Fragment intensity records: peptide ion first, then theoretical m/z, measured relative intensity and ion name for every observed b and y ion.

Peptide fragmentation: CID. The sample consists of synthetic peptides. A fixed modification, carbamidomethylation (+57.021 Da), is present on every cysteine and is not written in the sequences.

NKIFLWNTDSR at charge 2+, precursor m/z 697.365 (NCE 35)
243.145(1) (b2)
262.151(27) (y2)
356.229(22) (b3)
377.178(4) (y3)
389.678(1) (y6 2+)
446.220(2) (y7 2+)
458.756(2) (b7 2+)
478.226(6) (y4)
503.298(27) (b4)
509.279(2) (b8 2+)
519.754(2) (y8 2+)
566.793(2) (b9 2+)
576.296(3) (y9 2+)
592.269(34) (y5)
610.309(2) (b10 2+)
616.382(35) (b5)
640.343(19) (y10 2+)
778.348(54) (y6)
802.461(22) (b6)
891.432(48) (y7)
916.504(7) (b7)
1017.552(3) (b8)
1038.500(100) (y8)
1132.579(27) (b9)
1151.584(3) (y9)
1219.611(2) (b10)

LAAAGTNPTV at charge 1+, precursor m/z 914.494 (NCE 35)
316.187(16) (y3)
327.203(1) (b4)
384.224(2) (b5)
430.230(19) (y4)
485.272(5) (b6)
531.277(3) (y5)
588.299(16) (y6)
599.315(100) (b7)
659.336(76) (y7)
696.367(12) (b8)
730.373(63) (y8)
797.415(37) (b9)
801.410(3) (y9)

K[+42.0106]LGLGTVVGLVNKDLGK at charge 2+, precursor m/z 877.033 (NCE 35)
284.197(9) (b2)
317.218(18) (y3)
341.218(23) (b3)
405.758(2) (b8 2+)
432.245(9) (y4)
443.771(1) (y8 2+)
454.302(9) (b4)
490.811(1) (b10 2+)
511.324(7) (b5)
540.345(2) (b11 2+)
560.340(7) (y5)
571.351(5) (y11 2+)
597.366(4) (b12 2+)
612.372(6) (b6)
650.385(9) (y13 2+)
661.414(3) (b13 2+)
674.383(35) (y6)
706.927(5) (y14 2+)
711.440(13) (b7)
718.927(6) (b14 2+)
735.438(56) (y15 2+)
773.452(27) (y7)
775.469(8) (b15 2+)
791.980(14) (y16 2+)
803.980(10) (b16 2+)
810.508(13) (b8)
867.530(33) (b9)
886.536(7) (y8)
943.557(100) (y9)
980.614(9) (b10)
1042.625(79) (y10)
1079.682(9) (b11)
1141.694(29) (y11)
1193.725(9) (b12)
1242.742(19) (y12)
1299.763(65) (y13)
1321.820(9) (b13)
1412.847(8) (y14)
1436.847(31) (b14)
1469.869(32) (y15)
1549.931(18) (b15)
1582.953(2) (y16)
1606.953(8) (b16)

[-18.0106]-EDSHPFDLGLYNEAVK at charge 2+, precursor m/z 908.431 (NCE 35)
317.218(4) (y3)
446.261(2) (y4)
447.240(1) (y8 2+)
451.157(42) (b4)
503.782(1) (y9 2+)
548.210(4) (b5)
560.304(9) (y5)
561.295(3) (y10 2+)
628.783(3) (b11 2+)
634.830(4) (y11 2+)
683.356(9) (y12 2+)
685.804(2) (b12 2+)
695.278(17) (b6)
723.367(15) (y6)
750.326(28) (b13 2+)
751.886(6) (y13 2+)
785.844(1) (b14 2+)
795.402(41) (y14 2+)
810.305(53) (b7)
835.378(3) (b15 2+)
836.451(8) (y7)
852.915(4) (y15 2+)
893.473(36) (y8)
923.389(21) (b8)
980.411(10) (b9)
1006.557(44) (y9)
1093.495(33) (b10)
1121.584(26) (y10)
1256.558(22) (b11)
1268.652(8) (y11)
1365.705(100) (y12)
1370.601(5) (b12)
1499.644(8) (b13)
1570.681(17) (b14)
1669.749(15) (b15)

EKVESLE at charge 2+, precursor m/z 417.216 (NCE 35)
148.060(100) (y1)
261.145(19) (y2)
348.177(56) (y3)
477.219(19) (y4)
486.256(12) (b4)
576.288(25) (y5)
686.372(19) (b6)

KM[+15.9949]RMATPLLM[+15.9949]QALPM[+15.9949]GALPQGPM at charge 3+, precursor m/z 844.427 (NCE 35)
247.111(2) (y2)
304.133(3) (y3)
368.186(2) (b6 2+)
473.254(2) (b8 2+)
529.244(30) (y5)
529.796(6) (b9 2+)
603.314(4) (b10 2+)
634.316(1) (b5)
642.328(3) (y6)
667.343(3) (b11 2+)
702.862(11) (b12 2+)
713.365(3) (y7)
735.364(3) (b6)
759.404(56) (b13 2+)
770.387(4) (y8)
807.930(2) (b14 2+)
832.417(2) (b7)
881.448(2) (b15 2+)
945.501(9) (b8)
1002.019(100) (b18 2+)
1014.475(28) (y10)
1058.585(1) (b9)
1114.575(38) (b20 2+)
1127.559(6) (y11)
1128.572(2) (y21 2+)
1143.085(44) (b21 2+)
1191.612(1) (b22 2+)
1198.596(2) (y12)
1326.654(2) (y13)
1473.690(1) (y14)

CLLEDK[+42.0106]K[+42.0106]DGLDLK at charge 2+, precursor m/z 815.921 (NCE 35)
260.197(17) (y2)
274.122(15) (b2)
375.224(27) (y3)
387.206(40) (b3)
415.735(1) (y7 2+)
488.308(8) (y4)
516.249(21) (b4)
545.329(42) (y5)
558.301(3) (y9 2+)
622.822(3) (y10 2+)
631.276(21) (b5)
660.356(64) (y6)
679.364(34) (y11 2+)
686.327(6) (b11 2+)
735.906(6) (y12 2+)
742.869(3) (b12 2+)
801.381(30) (b6)
830.462(46) (y7)
971.487(32) (b7)
1000.567(43) (y8)
1086.514(35) (b8)
1115.594(100) (y9)
1143.535(6) (b9)
1244.637(93) (y10)
1256.619(36) (b10)
1357.721(58) (y11)
1371.646(39) (b11)
1484.730(23) (b12)

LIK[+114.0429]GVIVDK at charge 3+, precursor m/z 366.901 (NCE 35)
147.113(7) (y1)
181.108(6) (y3 2+)
227.175(25) (b2)
235.160(9) (b3 2+)
237.650(58) (y4 2+)
262.140(15) (y2)
263.671(1) (b4 2+)
287.184(2) (y5 2+)
313.205(49) (b5 2+)
361.208(59) (y3)
419.281(5) (b7 2+)
436.764(100) (y7 2+)
469.313(4) (b3)
474.292(85) (y4)
476.795(3) (b8 2+)
493.306(26) (y8 2+)
526.335(2) (b4)
573.361(2) (y5)
625.403(40) (b5)
630.382(7) (y6)
738.487(4) (b6)

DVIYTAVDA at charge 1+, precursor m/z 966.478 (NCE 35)
328.187(1) (b3)
476.235(4) (y5)
491.250(3) (b4)
592.298(8) (b5)
639.298(7) (y6)
663.335(39) (b6)
752.383(3) (y7)
762.403(100) (b7)
877.430(37) (b8)

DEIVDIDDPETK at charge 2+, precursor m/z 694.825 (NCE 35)
245.077(25) (b2)
248.160(3) (y2)
358.161(43) (b3)
457.229(29) (b4)
474.256(31) (y4)
516.248(1) (y9 2+)
572.256(26) (b5)
589.283(18) (y5)
637.312(2) (y11 2+)
685.340(57) (b6)
704.310(42) (y6)
800.367(10) (b7)
817.394(21) (y7)
915.394(18) (b8)
932.421(100) (y8)
1031.489(67) (y9)
1141.490(3) (b10)
1144.573(14) (y10)
1242.537(7) (b11)